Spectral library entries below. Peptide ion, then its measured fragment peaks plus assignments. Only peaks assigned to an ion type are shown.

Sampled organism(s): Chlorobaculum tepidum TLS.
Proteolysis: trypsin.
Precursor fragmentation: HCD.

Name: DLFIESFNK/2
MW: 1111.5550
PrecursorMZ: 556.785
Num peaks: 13
201.124 100 a2
229.118 39 b2
244.129 5 y2-NH3
261.157 22 y2
262.119 6 internal-FN
330.165 4 internal-IES
376.187 9 b3
408.224 8 y3
495.256 21 y4
606.289 12 y5-H2O
624.299 43 y5
737.383 40 y6
884.450 43 y7
Confidence in the match: 0.99